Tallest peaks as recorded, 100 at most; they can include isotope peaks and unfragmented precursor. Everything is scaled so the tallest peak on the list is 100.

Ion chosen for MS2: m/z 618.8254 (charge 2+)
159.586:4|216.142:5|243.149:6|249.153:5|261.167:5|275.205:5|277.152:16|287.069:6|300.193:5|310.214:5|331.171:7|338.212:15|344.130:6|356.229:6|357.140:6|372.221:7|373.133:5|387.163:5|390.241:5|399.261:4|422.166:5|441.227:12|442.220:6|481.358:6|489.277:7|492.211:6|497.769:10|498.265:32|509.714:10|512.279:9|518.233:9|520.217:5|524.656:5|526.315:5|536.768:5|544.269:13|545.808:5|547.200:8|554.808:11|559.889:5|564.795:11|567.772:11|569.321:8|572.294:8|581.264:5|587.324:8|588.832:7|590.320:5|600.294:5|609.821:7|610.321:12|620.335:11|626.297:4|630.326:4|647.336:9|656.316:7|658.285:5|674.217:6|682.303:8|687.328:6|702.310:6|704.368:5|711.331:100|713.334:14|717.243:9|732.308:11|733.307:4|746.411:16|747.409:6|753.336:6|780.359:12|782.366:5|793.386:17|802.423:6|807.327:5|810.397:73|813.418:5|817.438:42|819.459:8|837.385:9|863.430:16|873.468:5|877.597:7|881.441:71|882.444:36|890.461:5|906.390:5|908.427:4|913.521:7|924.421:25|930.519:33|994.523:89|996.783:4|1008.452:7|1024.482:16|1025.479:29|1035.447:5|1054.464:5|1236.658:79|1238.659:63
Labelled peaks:
* 275.205 = y2 +KK
* 390.241 = y3 +D
* 711.331 = y6 +SM[Oxidation]S
* 810.397 = y7 +V
* 881.441 = y8 +A
* 441.227 = y8++
* 994.523 = y9 +L
* 497.769 = y9++
* 526.315 = b5
* 372.221 = y3-H2O
* 647.336 = y6-CH4SO
* 793.386 = y7-NH3
* 817.438 = y8-CH4SO
* 863.430 = y8-H2O
* 930.519 = y9-CH4SO
* 338.212 = b3-H2O
* 536.768 = b10-H2O++
* 609.821 = prec-H2O++
* 610.321 = prec-NH3++
* 882.444 = y8 13C
Candidates, best first:
* EILAVSM[Oxidation]SDKK | 98%
Modified residues: oxidation on M7 | Molecular formula: C52H93N13O19S | Precursor mass error: -5.6 ppm | Share of listed intensity explained: 43% | Backbone bonds with an ion: 6 of 10 | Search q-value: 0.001 | Termini: one end was not made by the enzyme | Residues the ladder does not order: E1-I2, S6-S8

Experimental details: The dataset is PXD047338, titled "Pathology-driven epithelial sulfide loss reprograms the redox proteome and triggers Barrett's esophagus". Species sampled: Homo sapiens. Sample details: material: esophageal biopsy. Enzyme used for proteolysis: trypsin. Instrument = timsTOF Pro 2.